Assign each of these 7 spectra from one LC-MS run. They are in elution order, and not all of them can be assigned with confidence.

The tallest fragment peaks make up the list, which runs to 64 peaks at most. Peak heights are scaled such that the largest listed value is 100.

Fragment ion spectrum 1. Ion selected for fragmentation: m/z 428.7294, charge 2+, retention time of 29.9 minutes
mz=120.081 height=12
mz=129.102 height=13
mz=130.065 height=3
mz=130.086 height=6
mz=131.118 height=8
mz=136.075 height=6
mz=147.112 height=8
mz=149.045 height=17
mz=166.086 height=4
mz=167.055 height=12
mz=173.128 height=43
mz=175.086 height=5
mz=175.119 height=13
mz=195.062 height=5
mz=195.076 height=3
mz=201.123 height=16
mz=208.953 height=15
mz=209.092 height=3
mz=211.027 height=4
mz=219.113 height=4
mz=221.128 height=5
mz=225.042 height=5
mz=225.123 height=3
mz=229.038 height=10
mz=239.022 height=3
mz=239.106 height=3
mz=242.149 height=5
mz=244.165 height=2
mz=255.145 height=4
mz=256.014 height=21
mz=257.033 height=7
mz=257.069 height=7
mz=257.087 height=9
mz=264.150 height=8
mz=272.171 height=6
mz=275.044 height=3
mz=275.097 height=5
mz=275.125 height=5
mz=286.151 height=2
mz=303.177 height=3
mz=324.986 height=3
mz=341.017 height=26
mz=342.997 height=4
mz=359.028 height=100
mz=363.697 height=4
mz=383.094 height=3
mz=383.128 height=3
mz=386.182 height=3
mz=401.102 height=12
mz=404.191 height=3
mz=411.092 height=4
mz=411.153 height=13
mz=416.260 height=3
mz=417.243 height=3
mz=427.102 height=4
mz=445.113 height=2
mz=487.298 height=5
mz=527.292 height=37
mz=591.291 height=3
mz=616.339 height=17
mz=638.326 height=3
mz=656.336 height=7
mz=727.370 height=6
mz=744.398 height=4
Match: SLEPGTPR 55%
Identified fragments: 175.12 is y1, 272.17 is y2, 527.29 is y5, 264.15 is y5(2+), 656.34 is y6, 201.12 is b2, 255.15 is y2-NH3, 638.33 is y6-H2O, 173.13 is a2

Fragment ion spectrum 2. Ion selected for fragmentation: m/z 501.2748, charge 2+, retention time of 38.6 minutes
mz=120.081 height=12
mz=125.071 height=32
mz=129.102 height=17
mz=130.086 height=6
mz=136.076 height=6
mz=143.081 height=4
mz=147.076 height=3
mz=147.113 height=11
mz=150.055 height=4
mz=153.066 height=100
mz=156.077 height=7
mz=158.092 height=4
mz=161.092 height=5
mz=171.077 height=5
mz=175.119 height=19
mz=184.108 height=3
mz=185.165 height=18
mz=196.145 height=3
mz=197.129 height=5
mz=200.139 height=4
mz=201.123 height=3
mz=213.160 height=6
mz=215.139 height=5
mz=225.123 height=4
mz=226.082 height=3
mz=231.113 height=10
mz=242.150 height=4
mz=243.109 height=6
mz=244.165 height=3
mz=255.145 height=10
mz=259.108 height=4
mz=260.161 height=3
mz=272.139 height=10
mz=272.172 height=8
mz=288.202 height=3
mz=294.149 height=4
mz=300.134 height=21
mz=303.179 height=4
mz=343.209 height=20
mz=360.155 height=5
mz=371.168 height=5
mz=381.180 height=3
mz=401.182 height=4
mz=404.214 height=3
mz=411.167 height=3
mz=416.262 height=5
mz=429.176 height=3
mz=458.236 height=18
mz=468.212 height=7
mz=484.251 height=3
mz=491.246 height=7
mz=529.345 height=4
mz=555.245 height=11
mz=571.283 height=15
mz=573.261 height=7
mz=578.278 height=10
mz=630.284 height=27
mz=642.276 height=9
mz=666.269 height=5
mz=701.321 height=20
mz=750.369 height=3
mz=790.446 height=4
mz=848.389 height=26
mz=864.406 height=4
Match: NAGETLLQR 65%
Identified fragments: 175.12 is y1, 303.18 is y2, 416.26 is y3, 529.35 is y4, 243.11 is b3, 226.08 is b3-NH3, 158.09 is a2

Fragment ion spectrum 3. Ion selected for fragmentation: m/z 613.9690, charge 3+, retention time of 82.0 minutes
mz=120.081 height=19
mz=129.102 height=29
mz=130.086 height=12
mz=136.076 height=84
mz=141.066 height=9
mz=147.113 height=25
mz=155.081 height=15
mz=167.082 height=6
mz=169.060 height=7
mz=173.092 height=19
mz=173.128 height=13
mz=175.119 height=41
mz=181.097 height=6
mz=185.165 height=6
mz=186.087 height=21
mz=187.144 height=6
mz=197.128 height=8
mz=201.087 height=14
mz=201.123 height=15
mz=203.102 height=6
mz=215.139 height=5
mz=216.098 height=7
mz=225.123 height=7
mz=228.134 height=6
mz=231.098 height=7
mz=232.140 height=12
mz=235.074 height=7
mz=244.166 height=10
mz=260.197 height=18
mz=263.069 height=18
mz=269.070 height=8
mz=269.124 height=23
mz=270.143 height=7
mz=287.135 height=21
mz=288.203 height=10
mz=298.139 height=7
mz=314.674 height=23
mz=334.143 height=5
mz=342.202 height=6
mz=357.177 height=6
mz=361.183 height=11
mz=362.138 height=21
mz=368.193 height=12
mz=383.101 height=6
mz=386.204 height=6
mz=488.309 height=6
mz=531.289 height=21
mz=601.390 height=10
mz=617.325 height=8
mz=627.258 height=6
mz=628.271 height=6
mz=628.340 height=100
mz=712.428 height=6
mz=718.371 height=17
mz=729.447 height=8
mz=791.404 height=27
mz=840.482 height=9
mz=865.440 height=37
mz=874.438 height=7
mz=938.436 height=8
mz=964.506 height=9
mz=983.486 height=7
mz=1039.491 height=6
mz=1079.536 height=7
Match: no peptide assigned
Some peaks fit a peptide that may have been co-isolated: M(ox)DVFTEAELR (2+, m/z 613.79): 175.12 is y1, 263.07 is b2, 288.20 is y2, 362.14 is b3, 617.33 is y5, 718.37 is y6, 865.44 is y7, 964.51 is y8, 1079.54 is y9

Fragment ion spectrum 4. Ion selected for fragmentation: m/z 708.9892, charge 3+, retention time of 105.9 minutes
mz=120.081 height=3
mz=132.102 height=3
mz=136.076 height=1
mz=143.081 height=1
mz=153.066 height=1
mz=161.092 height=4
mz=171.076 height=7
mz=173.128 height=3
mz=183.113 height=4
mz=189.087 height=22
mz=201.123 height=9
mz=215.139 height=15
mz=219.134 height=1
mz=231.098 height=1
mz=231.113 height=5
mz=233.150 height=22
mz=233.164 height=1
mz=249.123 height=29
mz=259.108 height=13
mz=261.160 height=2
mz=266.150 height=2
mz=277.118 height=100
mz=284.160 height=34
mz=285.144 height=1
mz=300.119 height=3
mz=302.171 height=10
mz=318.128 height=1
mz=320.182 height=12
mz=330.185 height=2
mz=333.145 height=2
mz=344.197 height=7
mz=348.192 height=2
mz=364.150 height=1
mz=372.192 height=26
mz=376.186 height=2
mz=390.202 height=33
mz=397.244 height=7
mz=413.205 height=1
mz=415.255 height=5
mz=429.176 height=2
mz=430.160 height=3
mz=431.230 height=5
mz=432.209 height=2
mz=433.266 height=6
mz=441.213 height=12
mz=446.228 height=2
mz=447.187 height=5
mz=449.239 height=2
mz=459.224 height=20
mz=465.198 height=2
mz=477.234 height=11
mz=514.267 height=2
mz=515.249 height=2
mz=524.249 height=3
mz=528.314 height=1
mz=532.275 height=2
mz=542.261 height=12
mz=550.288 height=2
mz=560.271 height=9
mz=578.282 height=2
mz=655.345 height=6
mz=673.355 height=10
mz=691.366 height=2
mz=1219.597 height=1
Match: no peptide assigned

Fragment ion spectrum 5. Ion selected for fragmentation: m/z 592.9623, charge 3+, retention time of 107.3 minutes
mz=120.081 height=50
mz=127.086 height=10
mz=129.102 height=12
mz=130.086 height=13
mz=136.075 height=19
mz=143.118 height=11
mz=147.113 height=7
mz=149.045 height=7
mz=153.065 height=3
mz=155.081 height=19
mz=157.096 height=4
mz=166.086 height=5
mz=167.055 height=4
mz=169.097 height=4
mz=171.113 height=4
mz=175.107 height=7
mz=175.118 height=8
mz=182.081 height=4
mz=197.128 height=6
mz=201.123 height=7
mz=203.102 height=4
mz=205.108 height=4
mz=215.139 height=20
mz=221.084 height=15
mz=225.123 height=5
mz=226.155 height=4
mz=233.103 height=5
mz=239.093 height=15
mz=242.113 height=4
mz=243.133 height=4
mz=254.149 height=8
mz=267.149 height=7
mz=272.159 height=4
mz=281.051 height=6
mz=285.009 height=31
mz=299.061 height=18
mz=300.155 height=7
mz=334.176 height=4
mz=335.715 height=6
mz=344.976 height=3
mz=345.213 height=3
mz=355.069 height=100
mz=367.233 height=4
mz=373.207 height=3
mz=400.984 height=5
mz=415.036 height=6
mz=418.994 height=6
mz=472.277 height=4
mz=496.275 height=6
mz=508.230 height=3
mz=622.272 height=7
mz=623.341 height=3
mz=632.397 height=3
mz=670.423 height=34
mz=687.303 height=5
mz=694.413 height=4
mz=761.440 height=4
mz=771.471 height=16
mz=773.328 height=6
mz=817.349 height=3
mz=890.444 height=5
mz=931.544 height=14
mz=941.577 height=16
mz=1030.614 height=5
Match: not identified

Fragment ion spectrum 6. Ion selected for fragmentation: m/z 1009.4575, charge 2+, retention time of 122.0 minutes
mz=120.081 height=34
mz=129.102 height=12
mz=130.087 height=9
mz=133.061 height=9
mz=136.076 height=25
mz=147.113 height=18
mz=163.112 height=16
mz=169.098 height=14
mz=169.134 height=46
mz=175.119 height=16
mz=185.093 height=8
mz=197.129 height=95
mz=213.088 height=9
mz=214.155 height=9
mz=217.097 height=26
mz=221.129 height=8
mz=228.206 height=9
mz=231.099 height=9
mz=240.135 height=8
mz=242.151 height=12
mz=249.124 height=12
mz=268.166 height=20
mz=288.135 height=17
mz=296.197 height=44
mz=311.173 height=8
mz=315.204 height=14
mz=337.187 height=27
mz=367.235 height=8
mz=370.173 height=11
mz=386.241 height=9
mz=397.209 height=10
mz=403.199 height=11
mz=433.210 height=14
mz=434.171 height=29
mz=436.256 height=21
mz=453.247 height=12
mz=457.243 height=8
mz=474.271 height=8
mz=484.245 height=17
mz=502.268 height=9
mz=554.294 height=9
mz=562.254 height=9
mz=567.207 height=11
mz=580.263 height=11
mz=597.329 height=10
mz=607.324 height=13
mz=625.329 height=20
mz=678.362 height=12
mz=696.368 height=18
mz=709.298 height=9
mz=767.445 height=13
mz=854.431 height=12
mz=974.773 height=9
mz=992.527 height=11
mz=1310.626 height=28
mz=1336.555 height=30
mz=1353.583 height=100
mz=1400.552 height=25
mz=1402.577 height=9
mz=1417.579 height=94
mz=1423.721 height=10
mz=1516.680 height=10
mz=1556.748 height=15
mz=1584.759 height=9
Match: unassigned

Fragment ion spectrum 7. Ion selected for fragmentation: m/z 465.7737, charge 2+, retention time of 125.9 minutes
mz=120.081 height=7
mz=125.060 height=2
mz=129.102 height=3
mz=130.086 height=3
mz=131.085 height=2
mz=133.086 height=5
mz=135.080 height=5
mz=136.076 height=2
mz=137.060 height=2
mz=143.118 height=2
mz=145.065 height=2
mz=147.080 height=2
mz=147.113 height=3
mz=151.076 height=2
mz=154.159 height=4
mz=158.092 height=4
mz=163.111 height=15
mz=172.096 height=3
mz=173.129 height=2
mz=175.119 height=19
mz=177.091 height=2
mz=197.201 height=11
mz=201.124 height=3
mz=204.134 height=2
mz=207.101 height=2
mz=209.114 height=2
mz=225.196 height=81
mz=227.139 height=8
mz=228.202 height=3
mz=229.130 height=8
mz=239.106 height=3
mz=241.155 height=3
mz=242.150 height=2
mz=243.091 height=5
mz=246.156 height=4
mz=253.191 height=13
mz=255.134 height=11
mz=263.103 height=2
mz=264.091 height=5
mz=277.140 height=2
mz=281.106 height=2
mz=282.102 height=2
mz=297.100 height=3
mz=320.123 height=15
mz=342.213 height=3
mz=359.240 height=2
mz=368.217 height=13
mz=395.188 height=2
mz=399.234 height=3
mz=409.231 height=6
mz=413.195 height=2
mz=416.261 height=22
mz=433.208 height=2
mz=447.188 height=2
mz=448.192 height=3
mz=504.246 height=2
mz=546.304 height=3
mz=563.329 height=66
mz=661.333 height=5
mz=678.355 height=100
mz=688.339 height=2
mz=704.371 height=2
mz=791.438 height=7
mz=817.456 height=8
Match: no peptide assigned

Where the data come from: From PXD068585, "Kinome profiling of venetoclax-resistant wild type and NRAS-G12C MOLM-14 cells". Organism: Homo sapiens. The study asks how acute myeloid leukemia cells become resistant to venetoclax and gilteritinib, with RAS pathway stimulation as the suspected cause. Kinome profiling by multiplexed kinase inhibitor bead enrichment compared MOLM-14 cells with wild type or G12C-mutant NRAS, either treatment-naive or venetoclax resistant. Sample conditions: strain: MOLM-14; material: cells; genotype: NRAS G12C; extract: multiplexed kinase inhibitor bead enrichment. Proteolysis: trypsin. Which instrument and fragmentation? Q Exactive HF and HCD.